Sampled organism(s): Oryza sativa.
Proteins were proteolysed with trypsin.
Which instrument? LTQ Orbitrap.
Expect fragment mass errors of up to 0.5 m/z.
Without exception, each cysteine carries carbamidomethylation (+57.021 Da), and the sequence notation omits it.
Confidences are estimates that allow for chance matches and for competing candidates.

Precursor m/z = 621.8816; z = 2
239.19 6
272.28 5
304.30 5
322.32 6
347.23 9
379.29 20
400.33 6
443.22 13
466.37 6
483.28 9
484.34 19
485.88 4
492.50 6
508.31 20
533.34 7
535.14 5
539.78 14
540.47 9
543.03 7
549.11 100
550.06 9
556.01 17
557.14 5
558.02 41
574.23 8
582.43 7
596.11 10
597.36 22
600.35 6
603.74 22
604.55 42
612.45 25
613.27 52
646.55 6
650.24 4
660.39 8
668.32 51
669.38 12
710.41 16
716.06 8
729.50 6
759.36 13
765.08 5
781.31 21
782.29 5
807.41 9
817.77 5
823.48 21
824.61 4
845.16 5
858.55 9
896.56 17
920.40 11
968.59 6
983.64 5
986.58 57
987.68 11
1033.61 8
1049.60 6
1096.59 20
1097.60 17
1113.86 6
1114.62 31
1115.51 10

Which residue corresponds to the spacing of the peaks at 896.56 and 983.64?
A gap of 87.08 fits serine (S), residue mass 87.03.

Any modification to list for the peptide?
No, none.

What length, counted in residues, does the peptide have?
10 amino acid residues.

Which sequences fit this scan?
KQYLLLHSLK
ID confidence: 99%

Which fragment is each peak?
{"b2-H2O": 239.19, "y3": 347.23, "y4": 484.34, "b4": 533.34, "b9(2+) or y9-H2O(2+)": 549.11, "y9(2+)": 558.02, "y5": 597.36, "precursor-H2O(2+)": 613.27, "y6": 710.41, "b6": 759.36, "y7": 823.48, "y7 M+1": 824.61, "b7": 896.56, "y8-H2O": 968.59, "b8": 983.64, "y8": 986.58, "y8 M+1": 987.68, "b9": 1096.59, "y9": 1114.62, "y9 M+1": 1115.51}

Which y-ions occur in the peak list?
y3, y4, y5, y6, y7, y8 and y9.

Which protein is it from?
Cullin-associated NEDD8-dissociated protein 1 (Os02g0167700, B9F386), residues 898 to 907.

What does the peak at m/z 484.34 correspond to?
The signal at m/z 484.34 corresponds to y4, namely the last 4 residues (HSLK), charge 1+.

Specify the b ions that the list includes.
b4, b6, b7, b8 and b9.